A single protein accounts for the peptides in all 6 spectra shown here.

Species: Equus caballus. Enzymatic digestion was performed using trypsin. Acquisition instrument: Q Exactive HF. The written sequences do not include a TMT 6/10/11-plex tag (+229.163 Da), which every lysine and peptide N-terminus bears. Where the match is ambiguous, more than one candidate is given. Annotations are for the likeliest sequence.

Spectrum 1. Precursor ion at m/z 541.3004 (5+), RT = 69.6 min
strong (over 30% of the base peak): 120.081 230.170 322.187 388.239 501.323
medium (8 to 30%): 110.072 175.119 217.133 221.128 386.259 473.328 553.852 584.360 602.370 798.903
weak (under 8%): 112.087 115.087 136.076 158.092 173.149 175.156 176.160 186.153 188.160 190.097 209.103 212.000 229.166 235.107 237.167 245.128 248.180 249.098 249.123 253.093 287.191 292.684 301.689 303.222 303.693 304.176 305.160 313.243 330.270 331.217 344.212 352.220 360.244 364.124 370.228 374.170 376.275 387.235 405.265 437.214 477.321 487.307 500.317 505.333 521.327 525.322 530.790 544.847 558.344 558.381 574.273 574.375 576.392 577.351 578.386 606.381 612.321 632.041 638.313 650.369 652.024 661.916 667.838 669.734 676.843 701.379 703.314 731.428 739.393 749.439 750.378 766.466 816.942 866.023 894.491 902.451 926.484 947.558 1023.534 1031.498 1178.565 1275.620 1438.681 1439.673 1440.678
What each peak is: y1 +R 175.12 | y2 +F 322.19 | y3 +D 437.21 | y4 +H 574.27 | y5 +E 703.31 | y5+++ 235.11 | y6++ +K 530.79 | y7++ +Y 612.32 | y8++ +E 676.84 | y9++ +F 750.38 | y10++ +P 798.90 | y11+++ +K 652.02 | b1 +T 331.22 | b2 +G 388.24 | b3 +I 501.32 | b4 +T 602.37 | b5 +F 749.44 | b6++ +K 553.85 | y1-NH3 158.09 | y2-H2O 304.18 | y2-NH3 305.16 | y8-H2O++ 667.84 | b2-H2O 370.23 | b4-H2O 584.36 | b5-H2O 731.43 | b6-H2O++ 544.85 | a1 303.22 | a2 360.24 | a3 473.33 | a4 574.38 | int PF-CO 217.13 | int TF-CO 221.13 | int PF 245.13 | int TF 249.12 | int HD 253.09 | int PFE 374.17 | int KE 487.31 | int FK 505.33 | int YK 521.33 | int TFK 606.38 | int EYK 650.37 | int KEHD 739.39 | int PFEYK 894.49 | int PFEYKE 1023.53 | imm. H 110.07 | imm. R-NH3 112.09 | imm. F 120.08 | imm. Y 136.08 | tag ion 230.17
Shortlist: {"TGITFKPFEYKEHDFR": "99%"}

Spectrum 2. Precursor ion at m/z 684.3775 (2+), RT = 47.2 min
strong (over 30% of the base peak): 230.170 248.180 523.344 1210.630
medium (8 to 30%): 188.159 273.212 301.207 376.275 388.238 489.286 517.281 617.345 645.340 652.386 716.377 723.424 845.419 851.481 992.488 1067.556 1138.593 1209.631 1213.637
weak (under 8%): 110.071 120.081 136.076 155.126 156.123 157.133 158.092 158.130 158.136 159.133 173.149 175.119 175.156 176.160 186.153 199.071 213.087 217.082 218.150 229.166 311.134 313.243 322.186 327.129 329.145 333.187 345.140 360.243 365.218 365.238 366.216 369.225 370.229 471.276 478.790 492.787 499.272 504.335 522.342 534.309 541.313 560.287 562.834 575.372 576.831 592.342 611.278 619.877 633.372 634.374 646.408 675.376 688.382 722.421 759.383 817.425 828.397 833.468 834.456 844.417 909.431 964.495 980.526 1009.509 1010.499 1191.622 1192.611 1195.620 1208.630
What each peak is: y1 +K 376.28 | y2 +F 523.34 | y3 +E 652.39 | y4 +A 723.42 | y5 +Q 851.48 | y6 +E 980.53 | y7 +S 1067.56 | b1 +A 301.21 | b2 +S 388.24 | b3 +E 517.28 | b4 +Q 645.34 | b5 +A 716.38 | b6 +E 845.42 | b7 +F 992.49 | y3-H2O 634.37 | y5-H2O 833.47 | y5-NH3 834.46 | b2-H2O 370.23 | b3-H2O 499.27 | b6-NH3 828.40 | a1 273.21 | a2 360.24 | a3 489.29 | a4 617.35 | a5 688.38 | a6 817.43 | a7 964.50 | p-H2O++ 675.38 | int SE-H2O 199.07 | int SE 217.08 | int EQA-H2O 311.13 | int SEQ-H2O 327.13 | int EQA 329.15 | int SEQ 345.14 | imm. F 120.08 | tag ion 230.17
Shortlist: {"ASEQAEFK": "99%"}
Likely interfering peptide: NTDQASMPDNTAAQK, 3+, precursor 684.01. Ions: y2 504.34 | b3 560.29 | y3 575.37 | y4 646.41 | b5 759.38

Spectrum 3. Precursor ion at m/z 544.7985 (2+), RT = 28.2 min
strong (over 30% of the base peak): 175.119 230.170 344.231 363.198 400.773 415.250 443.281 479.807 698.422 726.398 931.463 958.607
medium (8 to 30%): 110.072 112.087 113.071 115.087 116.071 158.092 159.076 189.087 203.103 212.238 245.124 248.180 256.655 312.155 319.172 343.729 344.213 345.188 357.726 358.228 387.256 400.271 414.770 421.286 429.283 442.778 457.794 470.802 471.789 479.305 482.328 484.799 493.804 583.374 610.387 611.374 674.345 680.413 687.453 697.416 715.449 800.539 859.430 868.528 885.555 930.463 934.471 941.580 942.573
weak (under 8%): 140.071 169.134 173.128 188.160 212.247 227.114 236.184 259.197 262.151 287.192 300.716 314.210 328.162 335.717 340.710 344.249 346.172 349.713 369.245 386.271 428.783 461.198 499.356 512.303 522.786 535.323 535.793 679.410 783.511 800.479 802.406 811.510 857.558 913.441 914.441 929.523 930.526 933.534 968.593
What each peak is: y1 +R 175.12 | y2 +S 262.15 | y3 +T 363.20 | y6 +PVD 674.35 | y8 +GA 802.41 | b1 +G 287.19 | b2 +G 344.21 | b3 +A 415.25 | b4 +P 512.30 | b5 +V 611.37 | b6 +D 726.40 | y1-NH3 158.09 | y2-NH3 245.12 | y3-H2O 345.19 | y3-NH3 346.17 | y4-NH3 461.20 | a1 259.20 | a3 387.26 | a5 583.37 | p-H2O++ 535.79 | int PVD 312.16 | imm. R-NH3 112.09 | tag ion 230.17
Shortlist: {"GGAPVDTSR": "99%"}

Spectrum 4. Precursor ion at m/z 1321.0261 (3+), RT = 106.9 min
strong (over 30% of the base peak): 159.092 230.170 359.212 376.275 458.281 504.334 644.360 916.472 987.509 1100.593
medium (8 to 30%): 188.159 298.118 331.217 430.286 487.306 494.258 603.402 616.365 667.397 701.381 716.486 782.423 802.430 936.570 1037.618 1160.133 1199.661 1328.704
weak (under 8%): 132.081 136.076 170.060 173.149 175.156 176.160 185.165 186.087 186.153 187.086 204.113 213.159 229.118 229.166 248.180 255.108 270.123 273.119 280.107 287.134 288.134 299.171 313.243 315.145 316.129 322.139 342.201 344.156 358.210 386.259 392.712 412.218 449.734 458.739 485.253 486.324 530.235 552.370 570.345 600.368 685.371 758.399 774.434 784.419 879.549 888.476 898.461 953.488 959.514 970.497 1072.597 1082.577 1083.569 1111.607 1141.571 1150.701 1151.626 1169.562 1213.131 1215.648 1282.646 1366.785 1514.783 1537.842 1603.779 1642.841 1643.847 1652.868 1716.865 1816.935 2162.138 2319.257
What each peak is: y1 +K 376.28 | y2 +Q 504.33 | y3 +V 603.40 | y4 +L 716.49 | y5 +Y 879.55 | y6 +G 936.57 | y7 +T 1037.62 | y8 +I 1150.70 | y10 +SE 1366.79 | y12 +GN 1537.84 | y13 +D 1652.87 | y16++ +PKD 1111.61 | y17 +P 2319.26 | y17++ 1160.13 | b1 +E 359.21 | b2 +V 458.28 | b3 +W 644.36 | b4 +G 701.38 | b5 +T 802.43 | b6 +N 916.47 | b7 +A 987.51 | b8 +L 1100.59 | b9 +V 1199.66 | b10 +E 1328.70 | b11 +W 1514.78 | b12 +Q 1642.84 | y2-H2O 486.32 | y2-NH3 487.31 | y17-NH3++ 1151.63 | y18-NH3++ 1215.65 | b5-H2O 784.42 | b6-H2O 898.46 | b8-H2O 1082.58 | b8-NH3 1083.57 | a1 331.22 | a2 430.29 | a3 616.37 | a5 774.43 | a6 888.48 | a7 959.51 | a8 1072.60 | int LV-CO 185.17 | int NA 186.09 | int LV 213.16 | int VE 229.12 | int GTN-H2O 255.11 | int GTN 273.12 | int TNA 287.13 | int EW-CO 288.13 | int EW-H2O 298.12 | int NAL 299.17 | int WQ 315.15 | int EW 316.13 | int TGY 322.14 | int LVE 342.20 | int GTNA 344.16 | int PPK 552.37 | int PKD 570.35 | int PPKD 667.40 | int PKDD 685.37 | int PPKDD 782.42 | imm. Y 136.08 | imm. W 159.09 | tag ion 230.17 | b12 M+1 1643.85
Shortlist: {"EVWGTNALVEWQPPKDDGNSEITGYLVQK": "99%"}

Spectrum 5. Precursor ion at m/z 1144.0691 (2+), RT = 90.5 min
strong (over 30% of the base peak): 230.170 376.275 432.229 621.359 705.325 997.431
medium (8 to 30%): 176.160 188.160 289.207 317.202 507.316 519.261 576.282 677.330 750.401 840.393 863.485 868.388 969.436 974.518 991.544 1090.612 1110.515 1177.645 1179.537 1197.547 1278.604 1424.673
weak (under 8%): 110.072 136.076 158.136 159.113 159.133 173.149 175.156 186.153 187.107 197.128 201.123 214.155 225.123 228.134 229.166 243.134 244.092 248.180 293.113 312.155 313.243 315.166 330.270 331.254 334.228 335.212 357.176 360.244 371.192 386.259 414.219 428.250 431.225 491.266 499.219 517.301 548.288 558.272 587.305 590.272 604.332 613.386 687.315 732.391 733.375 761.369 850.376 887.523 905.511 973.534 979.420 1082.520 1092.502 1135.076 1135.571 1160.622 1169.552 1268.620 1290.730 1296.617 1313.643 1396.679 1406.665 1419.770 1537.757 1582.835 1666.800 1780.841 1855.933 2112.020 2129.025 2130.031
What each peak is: y1 +K 376.28 | y2 +M 507.32 | y3 +N 621.36 | y4 +E 750.40 | y5 +I 863.49 | y6 +Q 991.54 | y7 +V 1090.61 | y8 +S 1177.65 | y9 +L 1290.73 | y10 +E 1419.77 | y11 +Y 1582.84 | y14 +SGE 1855.93 | b1 +S 317.20 | b2 +D 432.23 | b3 +S 519.26 | b4 +G 576.28 | b5 +E 705.33 | b6 +Y 868.39 | b7 +E 997.43 | b8 +L 1110.52 | b9 +S 1197.55 | b10 +V 1296.62 | b11 +Q 1424.67 | b12 +I 1537.76 | b13 +E 1666.80 | b14 +N 1780.84 | y3-NH3 604.33 | y4-H2O 732.39 | y4-NH3 733.38 | y6-H2O 973.53 | y6-NH3 974.52 | y8-NH3 1160.62 | b2-H2O 414.22 | b4-H2O 558.27 | b5-H2O 687.32 | b6-H2O 850.38 | b7-H2O 979.42 | b8-H2O 1092.50 | b9-H2O 1179.54 | b10-H2O 1278.60 | b11-H2O 1406.67 | a1 289.21 | a3 491.27 | a4 548.29 | a5 677.33 | a6 840.39 | a7 969.44 | a8 1082.52 | a9 1169.55 | a10 1268.62 | a11 1396.68 | p-H2O++ 1135.08 | p-NH3++ 1135.57 | int SV-CO 159.11 | int SV 187.11 | int LS 201.12 | int EL-H2O 225.12 | int VQ 228.13 | int EL 243.13 | int EN 244.09 | int EY 293.11 | int SVQ 315.17 | int IEN 357.18 | int QIE 371.19 | int LSVQ 428.25 | imm. Y 136.08 | tag ion 230.17
Shortlist: {"SDSGEYELSVQIENMK": "99%"}

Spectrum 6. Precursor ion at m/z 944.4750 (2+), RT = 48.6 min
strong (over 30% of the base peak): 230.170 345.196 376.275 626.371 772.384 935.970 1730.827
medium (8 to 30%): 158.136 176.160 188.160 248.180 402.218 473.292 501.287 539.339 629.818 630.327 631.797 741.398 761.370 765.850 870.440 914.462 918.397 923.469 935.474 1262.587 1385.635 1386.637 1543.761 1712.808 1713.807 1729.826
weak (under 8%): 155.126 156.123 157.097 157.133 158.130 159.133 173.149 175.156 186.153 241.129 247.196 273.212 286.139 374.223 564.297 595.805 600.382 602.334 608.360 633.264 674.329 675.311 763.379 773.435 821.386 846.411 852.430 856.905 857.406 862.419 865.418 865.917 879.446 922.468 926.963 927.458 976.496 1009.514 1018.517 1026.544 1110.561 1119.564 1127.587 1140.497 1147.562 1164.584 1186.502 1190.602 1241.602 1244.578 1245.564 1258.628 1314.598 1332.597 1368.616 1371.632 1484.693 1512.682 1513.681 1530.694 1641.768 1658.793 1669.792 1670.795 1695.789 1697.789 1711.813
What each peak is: y1 +K 376.28 | y2 +Y 539.34 | y3 +S 626.37 | y4 +D 741.40 | y5 +E 870.44 | y6 +R 1026.54 | y7 +T 1127.59 | y7++ 564.30 | y8 +M 1258.63 | y8++ 629.82 | y11 +GVE 1543.76 | y11++ 772.38 | b1 +D 345.20 | b2 +G 402.22 | b3 +V 501.29 | b4 +E 630.33 | b5 +M 761.37 | b6 +T 862.42 | b7 +R 1018.52 | b8 +E 1147.56 | b9 +D 1262.59 | b9++ 631.80 | b10++ +S 675.31 | b11 +Y 1512.68 | y3-H2O 608.36 | y5-H2O 852.43 | y6-NH3 1009.51 | y7-NH3 1110.56 | y8-NH3 1241.60 | y11-H2O++ 763.38 | b9-H2O 1244.58 | b9-NH3 1245.56 | b10-NH3 1332.60 | a2 374.22 | a3 473.29 | a4 602.33 | a8 1119.56 | a11 1484.69 | p-H2O++ 935.47 | p-NH3++ 935.97 | int GV 157.10 | int GVE 286.14 | tag ion 230.17 | b11 M+1 1513.68
Shortlist: {"DGVEMTREDSYK": "99%"}

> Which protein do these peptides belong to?
Myosin-binding protein C, fast-type (MYBPC2, A0A3Q2KR66).

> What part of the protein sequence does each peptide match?
DGVEMTREDSYK (450-461), ASEQAEFK (521-528), GGAPVDTSR (946-954), SDSGEYELSVQIENMK (974-989), EVWGTNALVEWQPPKDDGNSEITGYLVQK (1012-1040), TGITFKPFEYKEHDFR (1099-1114).

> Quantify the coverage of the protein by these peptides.
Residues covered: 90; residues in the protein: 1210; coverage: 7%.